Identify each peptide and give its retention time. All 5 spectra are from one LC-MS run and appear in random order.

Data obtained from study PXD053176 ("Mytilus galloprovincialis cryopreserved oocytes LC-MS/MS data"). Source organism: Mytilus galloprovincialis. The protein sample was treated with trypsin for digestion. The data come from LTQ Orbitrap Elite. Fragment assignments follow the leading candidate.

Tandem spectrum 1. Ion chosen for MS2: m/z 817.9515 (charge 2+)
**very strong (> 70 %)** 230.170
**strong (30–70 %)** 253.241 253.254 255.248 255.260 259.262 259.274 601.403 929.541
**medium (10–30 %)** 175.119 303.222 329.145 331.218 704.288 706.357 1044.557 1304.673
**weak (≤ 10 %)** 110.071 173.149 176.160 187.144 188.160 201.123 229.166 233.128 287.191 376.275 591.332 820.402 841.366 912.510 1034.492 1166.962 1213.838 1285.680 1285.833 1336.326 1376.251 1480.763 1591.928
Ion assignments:
y1 175.12
tag ion 230.17
a1 303.22
internal N[+0.9840]NV 329.15
b1 331.22
b3 591.33
y5 601.40
internal PYN[+0.9840]NVD 704.29
b4 706.36
b5 820.40
y8-NH3 912.51
y8 929.54
b7 1034.49
y9 1044.56
y11 1304.67
Best hit: [+229.1629]-TPYN[+0.9840]NVDLVTIR
ID confidence: high
Other candidates: n/a
RT: 122.9 min

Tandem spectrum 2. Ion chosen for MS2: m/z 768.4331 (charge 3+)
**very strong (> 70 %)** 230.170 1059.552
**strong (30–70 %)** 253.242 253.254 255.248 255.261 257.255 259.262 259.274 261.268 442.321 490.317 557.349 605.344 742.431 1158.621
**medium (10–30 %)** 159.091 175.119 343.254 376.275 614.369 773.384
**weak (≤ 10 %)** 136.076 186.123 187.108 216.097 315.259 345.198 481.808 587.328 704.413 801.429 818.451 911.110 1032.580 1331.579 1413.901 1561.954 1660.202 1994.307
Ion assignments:
internal TN 216.10
tag ion 230.17
a1 315.26
b1 343.25
y1 376.28
b2 442.32
y2 490.32
b3 557.35
y3 605.34
b4 614.37
y4 704.41
b5 742.43
y5-NH3 801.43
y5 818.45
y7 1032.58
b8 1059.55
b9 1158.62
Best hit: [+229.1629]-IVN[+0.9840]GQTTDVILTNVN[+0.9840]NK[+229.1629]
ID confidence: high
Other candidates: n/a
RT: 140.2 min

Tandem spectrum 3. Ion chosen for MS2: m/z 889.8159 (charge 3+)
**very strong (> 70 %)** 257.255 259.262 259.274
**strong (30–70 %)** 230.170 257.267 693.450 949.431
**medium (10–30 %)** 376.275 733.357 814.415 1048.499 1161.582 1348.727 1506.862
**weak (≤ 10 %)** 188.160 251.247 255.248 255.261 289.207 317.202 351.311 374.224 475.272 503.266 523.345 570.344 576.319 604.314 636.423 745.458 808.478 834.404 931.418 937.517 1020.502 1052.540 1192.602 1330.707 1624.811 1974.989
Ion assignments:
tag ion 230.17
a1 289.21
b1 317.20
b2 374.22
y1 376.28
a3 475.27
b3 503.27
y2 523.35
internal PK[+229.1629]D 570.34
a4 576.32
b4 604.31
y3 636.42
y4 693.45
b5 733.36
y5 808.48
internal PK[+229.1629]DEN[+0.9840] 814.42
b6 834.40
b7-H2O 931.42
y6 937.52
b7 949.43
a8 1020.50
b8 1048.50
y7 1052.54
b9 1161.58
y9 1506.86
b14 1974.99
Best hit: [+229.1629]-SGETETDVIPK[+229.1629]DEN[+0.9840]GLFK[+229.1629]
ID confidence: high
Other candidates: n/a
RT: 122.5 min

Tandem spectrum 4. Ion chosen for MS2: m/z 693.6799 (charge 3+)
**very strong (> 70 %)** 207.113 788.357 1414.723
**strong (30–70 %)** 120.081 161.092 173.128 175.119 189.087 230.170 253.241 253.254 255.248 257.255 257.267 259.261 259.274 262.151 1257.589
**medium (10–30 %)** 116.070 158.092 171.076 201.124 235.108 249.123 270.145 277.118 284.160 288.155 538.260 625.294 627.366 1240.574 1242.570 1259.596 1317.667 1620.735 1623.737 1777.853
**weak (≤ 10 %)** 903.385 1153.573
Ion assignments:
imm(F) 120.08
y1-NH3 158.09
a2 161.09
b2-H2O 171.08
y1 175.12
b2 189.09
tag ion 230.17
y2 262.15
internal SIS-H2O 270.15
b3-H2O 284.16
internal SIS 288.16
y4 538.26
y5 625.29
internal PGK[+229.1629]D 627.37
y6 788.36
y7 903.39
y9 1317.67
y10 1414.72
y13 1777.85
Best hit: TSISFEPGK[+229.1629]DYSFESR
ID confidence: high
Other candidates: n/a
RT: 106.6 min

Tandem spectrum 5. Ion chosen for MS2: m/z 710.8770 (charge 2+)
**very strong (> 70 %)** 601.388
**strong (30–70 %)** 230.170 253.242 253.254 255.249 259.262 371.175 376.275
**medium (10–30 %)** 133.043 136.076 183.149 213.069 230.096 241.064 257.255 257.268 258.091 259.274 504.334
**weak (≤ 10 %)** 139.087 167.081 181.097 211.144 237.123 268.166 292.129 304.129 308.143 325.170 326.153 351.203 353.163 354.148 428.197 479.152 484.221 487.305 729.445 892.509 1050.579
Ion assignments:
a1 133.04
imm(Y) 136.08
internal PI-CO 183.15
internal PI 211.14
a2 230.10
tag ion 230.17
b2 258.09
internal PIG 268.17
internal YQ 292.13
b3-H2O 353.16
b3 371.18
y1 376.28
b4 428.20
y2-NH3 487.31
y2 504.33
y3 601.39
y4 729.45
y5 892.51
y7 1050.58
Best hit: C[+57.0215]PIGTYQPQK[+229.1629]
ID confidence: high
Other candidates: n/a
RT: 72.0 min